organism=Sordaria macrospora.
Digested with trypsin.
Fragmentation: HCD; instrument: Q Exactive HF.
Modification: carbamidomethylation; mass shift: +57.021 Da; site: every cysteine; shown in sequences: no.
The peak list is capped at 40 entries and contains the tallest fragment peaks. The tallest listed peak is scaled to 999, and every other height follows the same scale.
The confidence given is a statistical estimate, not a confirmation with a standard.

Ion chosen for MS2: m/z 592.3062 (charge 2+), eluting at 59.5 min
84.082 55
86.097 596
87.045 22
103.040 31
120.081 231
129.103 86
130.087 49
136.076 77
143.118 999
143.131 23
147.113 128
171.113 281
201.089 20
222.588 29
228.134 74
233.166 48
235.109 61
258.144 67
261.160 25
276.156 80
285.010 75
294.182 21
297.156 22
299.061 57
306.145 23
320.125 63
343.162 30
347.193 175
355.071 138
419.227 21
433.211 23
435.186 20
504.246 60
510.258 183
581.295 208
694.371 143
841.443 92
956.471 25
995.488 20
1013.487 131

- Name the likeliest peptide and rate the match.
  GLGDFLAYAEK (confidence 0.99)

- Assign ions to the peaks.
  84.082 = K-NH3 immonium | 86.097 = L/I immonium | 120.081 = F immonium | 129.103 = y1-H2O | 130.087 = y1-NH3 | 136.076 = Y immonium | 143.118 = a2 | 147.113 = y1 | 171.113 = b2 | 201.089 = int. AE | 228.134 = b3 | 233.166 = int. FL-CO | 235.109 = int. AY | 258.144 = y2-H2O | 261.160 = int. FL | 276.156 = y2 | 306.145 = int. AYA | 320.125 = int. GDF | 343.162 = b4 | 347.193 = y3 | 419.227 = int. LAYA | 433.211 = int. LGDF | 435.186 = int. AYAE | 510.258 = y4 | 581.295 = y5 | 694.371 = y6 | 841.443 = y7 | 956.471 = y8 | 995.488 = y9-H2O | 1013.487 = y9